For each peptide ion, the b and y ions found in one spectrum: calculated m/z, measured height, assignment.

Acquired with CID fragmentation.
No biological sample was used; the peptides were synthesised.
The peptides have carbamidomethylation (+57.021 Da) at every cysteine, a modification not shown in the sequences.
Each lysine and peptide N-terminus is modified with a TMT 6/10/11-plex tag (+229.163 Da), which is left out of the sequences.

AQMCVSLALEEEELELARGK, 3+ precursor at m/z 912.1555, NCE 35
m/z 301.207 intensidad 28 b1
m/z 330.721 intensidad 6 y4^2
m/z 376.276 intensidad 33 y1
m/z 387.263 intensidad 33 y5^2
m/z 429.266 intensidad 67 b2
m/z 433.297 intensidad 61 y2
m/z 451.785 intensidad 6 y6^2
m/z 508.327 intensidad 44 y7^2
m/z 560.306 intensidad 42 b3
m/z 572.848 intensidad 56 y8^2
m/z 589.398 intensidad 17 y3
m/z 637.369 intensidad 61 y9^2
m/z 660.435 intensidad 28 y4
m/z 701.891 intensidad 78 y10^2
m/z 720.337 intensidad 75 b4
m/z 766.412 intensidad 31 y11^2
m/z 773.519 intensidad 53 y5
m/z 819.405 intensidad 92 b5
m/z 822.954 intensidad 67 y12^2
m/z 858.472 intensidad 83 y13^2
m/z 902.562 intensidad 36 y6
m/z 915.015 intensidad 6 y14^2
m/z 958.531 intensidad 100 y15^2
m/z 1008.065 intensidad 56 y16^2
m/z 1015.646 intensidad 36 y7
m/z 1019.522 intensidad 56 b7
m/z 1088.080 intensidad 89 y17^2
m/z 1090.559 intensidad 92 b8
m/z 1144.689 intensidad 36 y8
m/z 1151.585 intensidad 56 b18^2
m/z 1153.600 intensidad 89 y18^2
m/z 1180.095 intensidad 14 b19^2
m/z 1203.643 intensidad 47 b9
m/z 1217.630 intensidad 56 y19^2
m/z 1273.731 intensidad 33 y9
m/z 1332.685 intensidad 39 b10
m/z 1402.774 intensidad 22 y10
m/z 1461.728 intensidad 17 b11
m/z 1531.817 intensidad 22 y11
m/z 1590.771 intensidad 14 b12
m/z 1644.901 intensidad 14 y12
m/z 1715.938 intensidad 17 y13
m/z 1719.813 intensidad 11 b13
m/z 1916.054 intensidad 11 y15
m/z 1961.940 intensidad 8 b15

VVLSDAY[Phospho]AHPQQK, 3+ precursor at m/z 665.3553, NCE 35
m/z 329.239 intensidad 4 b1
m/z 365.226 intensidad 11 y4^2
m/z 376.276 intensidad 11 y1
m/z 428.307 intensidad 11 b2
m/z 433.756 intensidad 4 y5^2
m/z 469.274 intensidad 2 y6^2
m/z 504.334 intensidad 7 y2
m/z 541.391 intensidad 4 b3
m/z 590.789 intensidad 3 y7^2
m/z 626.308 intensidad 28 y8^2
m/z 628.423 intensidad 6 b4
m/z 633.310 intensidad 100 b9^2
m/z 683.821 intensidad 2 y9^2
m/z 727.337 intensidad 4 y10^2
m/z 729.446 intensidad 50 y4
m/z 743.450 intensidad 15 b5
m/z 745.866 intensidad 3 b11^2
m/z 783.879 intensidad 6 y11^2
m/z 809.895 intensidad 3 b12^2
m/z 814.487 intensidad 4 b6
m/z 833.414 intensidad 7 y12^2
m/z 866.505 intensidad 2 y5
m/z 937.542 intensidad 3 y6
m/z 1057.517 intensidad 4 b7
m/z 1128.554 intensidad 13 b8
m/z 1265.613 intensidad 6 b9

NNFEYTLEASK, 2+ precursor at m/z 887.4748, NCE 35
m/z 344.213 intensidad 15 b1
m/z 376.276 intensidad 82 y1
m/z 458.256 intensidad 26 b2
m/z 463.308 intensidad 33 y2
m/z 534.345 intensidad 69 y3
m/z 605.324 intensidad 29 b3
m/z 658.850 intensidad 7 y9^2
m/z 663.387 intensidad 51 y4
m/z 715.872 intensidad 2 y10^2
m/z 734.367 intensidad 100 b4
m/z 776.472 intensidad 43 y5
m/z 877.519 intensidad 32 y6
m/z 897.430 intensidad 28 b5
m/z 998.478 intensidad 38 b6
m/z 1040.583 intensidad 74 y7
m/z 1111.562 intensidad 29 b7
m/z 1169.625 intensidad 41 y8
m/z 1240.605 intensidad 64 b8
m/z 1311.642 intensidad 26 b9
m/z 1316.694 intensidad 23 y9
m/z 1398.674 intensidad 14 b10
m/z 1430.736 intensidad 16 y10

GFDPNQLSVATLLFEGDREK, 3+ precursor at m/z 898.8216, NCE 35
m/z 287.192 intensidad 1 b1
m/z 331.213 intensidad 7 y3^2
m/z 376.276 intensidad 3 y1
m/z 417.238 intensidad 2 y5^2
m/z 434.260 intensidad 3 b2
m/z 505.318 intensidad 2 y2
m/z 549.287 intensidad 43 b3
m/z 611.835 intensidad 1 y8^2
m/z 661.419 intensidad 5 y3
m/z 718.901 intensidad 1 y10^2
m/z 754.420 intensidad 2 y11^2
m/z 760.383 intensidad 2 b5
m/z 803.954 intensidad 1 y12^2
m/z 833.468 intensidad 4 y5
m/z 847.470 intensidad 5 y13^2
m/z 888.441 intensidad 3 b6
m/z 962.510 intensidad 2 y6
m/z 968.041 intensidad 2 y15^2
m/z 1001.525 intensidad 2 b7
m/z 1073.589 intensidad 100 y17^2
m/z 1088.557 intensidad 2 b8
m/z 1095.573 intensidad 2 b18^2
m/z 1109.579 intensidad 6 y7
m/z 1131.102 intensidad 2 y18^2
m/z 1160.095 intensidad 2 b19^2
m/z 1187.626 intensidad 1 b9
m/z 1204.637 intensidad 1 y19^2
m/z 1222.663 intensidad 4 y8
m/z 1335.747 intensidad 1 y9
m/z 1436.795 intensidad 2 y10
m/z 1507.832 intensidad 2 y11
m/z 1693.932 intensidad 1 y13

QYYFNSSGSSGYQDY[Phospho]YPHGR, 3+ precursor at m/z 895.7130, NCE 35
m/z 315.161 intensidad 3 y5^2
m/z 358.229 intensidad 8 b1
m/z 369.199 intensidad 3 y3
m/z 436.676 intensidad 13 y6^2
m/z 466.252 intensidad 100 y4
m/z 494.190 intensidad 7 y7^2
m/z 521.292 intensidad 21 b2
m/z 558.219 intensidad 7 y8^2
m/z 629.315 intensidad 72 y5
m/z 639.751 intensidad 15 y9^2
m/z 668.261 intensidad 29 y10^2
m/z 684.355 intensidad 42 b3
m/z 711.777 intensidad 15 y11^2
m/z 755.293 intensidad 12 y12^2
m/z 783.804 intensidad 14 y13^2
m/z 827.320 intensidad 20 y14^2
m/z 831.424 intensidad 60 b4
m/z 870.836 intensidad 29 y15^2
m/z 872.345 intensidad 52 y6
m/z 927.858 intensidad 8 y16^2
m/z 945.467 intensidad 50 b5
m/z 987.372 intensidad 68 y7
m/z 1001.392 intensidad 10 y17^2
m/z 1032.499 intensidad 30 b6
m/z 1115.431 intensidad 7 y8
m/z 1119.531 intensidad 35 b7
m/z 1164.455 intensidad 5 y19^2
m/z 1176.552 intensidad 28 b8
m/z 1227.499 intensidad 45 b18^2
m/z 1256.010 intensidad 24 b19^2
m/z 1263.584 intensidad 32 b9
m/z 1278.494 intensidad 12 y9
m/z 1335.515 intensidad 18 y10
m/z 1350.616 intensidad 20 b10
m/z 1407.638 intensidad 18 b11
m/z 1422.547 intensidad 6 y11
m/z 1509.579 intensidad 2 y12
m/z 1566.601 intensidad 4 y13
m/z 1570.701 intensidad 14 b12
m/z 1698.760 intensidad 4 b13
m/z 1813.787 intensidad 5 b14

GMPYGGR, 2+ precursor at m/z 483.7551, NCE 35
m/z 175.119 intensidad 18 y1
m/z 232.140 intensidad 3 y2
m/z 287.192 intensidad 19 b1
m/z 289.162 intensidad 5 y3
m/z 340.663 intensidad 2 y6^2
m/z 418.232 intensidad 100 b2
m/z 452.225 intensidad 30 y4
m/z 515.285 intensidad 9 b3
m/z 549.278 intensidad 74 y5
m/z 678.348 intensidad 75 b4
m/z 680.318 intensidad 15 y6
m/z 735.370 intensidad 50 b5
m/z 792.391 intensidad 59 b6

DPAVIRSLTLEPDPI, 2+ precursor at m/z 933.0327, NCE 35
m/z 345.197 intensidad 8 b1
m/z 441.234 intensidad 1 y4
m/z 591.856 intensidad 1 b9^2
m/z 612.355 intensidad 1 b4
m/z 648.398 intensidad 1 b10^2
m/z 712.919 intensidad 16 b11^2
m/z 818.959 intensidad 100 b13^2
m/z 867.485 intensidad 2 b14^2
m/z 1081.657 intensidad 2 b8
m/z 1295.788 intensidad 2 b10
m/z 1424.831 intensidad 4 b11
m/z 1520.868 intensidad 5 y14
m/z 1521.884 intensidad 7 b12

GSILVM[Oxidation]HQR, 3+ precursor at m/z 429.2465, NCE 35
m/z 175.119 intensidad 7 y1
m/z 220.622 intensidad 11 y3^2
m/z 294.140 intensidad 18 y4^2
m/z 303.178 intensidad 25 y2
m/z 343.674 intensidad 25 y5^2
m/z 374.224 intensidad 7 b2
m/z 400.216 intensidad 18 y6^2
m/z 440.236 intensidad 50 y3
m/z 487.308 intensidad 64 b3
m/z 492.281 intensidad 11 b7^2
m/z 500.274 intensidad 4 y8^2
m/z 556.310 intensidad 14 b8^2
m/z 587.272 intensidad 54 y4
m/z 600.392 intensidad 100 b4
m/z 686.340 intensidad 21 y5
m/z 699.460 intensidad 29 b5
m/z 846.496 intensidad 7 b6

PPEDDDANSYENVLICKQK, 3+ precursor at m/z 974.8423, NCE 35
m/z 376.276 intensidad 35 y1
m/z 431.300 intensidad 9 y3^2
m/z 504.334 intensidad 17 y2
m/z 511.315 intensidad 17 y4^2
m/z 553.318 intensidad 22 b3
m/z 567.857 intensidad 17 y5^2
m/z 624.399 intensidad 26 y6^2
m/z 668.345 intensidad 74 b4
m/z 673.933 intensidad 13 y7^2
m/z 730.955 intensidad 52 y8^2
m/z 783.372 intensidad 43 b5
m/z 795.476 intensidad 13 y9^2
m/z 861.592 intensidad 22 y3
m/z 877.008 intensidad 13 y10^2
m/z 898.399 intensidad 91 b6
m/z 920.524 intensidad 26 y11^2
m/z 1013.064 intensidad 83 y13^2
m/z 1021.623 intensidad 65 y4
m/z 1070.577 intensidad 57 y14^2
m/z 1083.479 intensidad 13 b8
m/z 1128.091 intensidad 100 y15^2
m/z 1134.707 intensidad 48 y5
m/z 1170.511 intensidad 17 b9
m/z 1185.604 intensidad 22 y16^2
m/z 1210.096 intensidad 30 b17^2
m/z 1247.791 intensidad 57 y6
m/z 1250.125 intensidad 22 y17^2
m/z 1274.125 intensidad 35 b18^2
m/z 1298.652 intensidad 39 y18^2
m/z 1333.575 intensidad 9 b10
m/z 1346.859 intensidad 43 y7
m/z 1460.902 intensidad 17 y8
m/z 1462.617 intensidad 26 b11
m/z 1576.660 intensidad 4 b12
m/z 1675.729 intensidad 13 b13
m/z 1901.897 intensidad 4 b15

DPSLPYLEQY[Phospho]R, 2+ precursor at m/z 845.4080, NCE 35
m/z 345.197 intensidad 100 b1
m/z 418.149 intensidad 2 y2
m/z 442.250 intensidad 3 b2
m/z 529.282 intensidad 23 b3
m/z 546.207 intensidad 12 y3
m/z 581.271 intensidad 1 y8^2
m/z 624.787 intensidad 11 y9^2
m/z 642.366 intensidad 47 b4
m/z 673.313 intensidad 4 y10^2
m/z 675.250 intensidad 6 y4
m/z 739.419 intensidad 1 b5
m/z 788.334 intensidad 20 y5
m/z 902.482 intensidad 14 b6
m/z 951.397 intensidad 7 y6
m/z 1015.566 intensidad 21 b7
m/z 1048.450 intensidad 69 y7
m/z 1144.609 intensidad 20 b8
m/z 1161.534 intensidad 10 y8
m/z 1248.566 intensidad 19 y9
m/z 1272.667 intensidad 4 b9
m/z 1345.619 intensidad 100 y10
m/z 1515.697 intensidad 4 b10

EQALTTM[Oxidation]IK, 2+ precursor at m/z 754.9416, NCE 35
m/z 359.213 intensidad 48 b1
m/z 376.276 intensidad 67 y1
m/z 487.271 intensidad 49 b2
m/z 489.360 intensidad 44 y2
m/z 558.308 intensidad 72 b3
m/z 636.395 intensidad 17 y3
m/z 671.393 intensidad 100 b4
m/z 737.443 intensidad 26 y4
m/z 772.440 intensidad 48 b5
m/z 838.491 intensidad 54 y5
m/z 873.488 intensidad 31 b6
m/z 951.575 intensidad 30 y6
m/z 1020.523 intensidad 22 b7
m/z 1022.612 intensidad 31 y7
m/z 1133.607 intensidad 40 b8
m/z 1150.670 intensidad 27 y8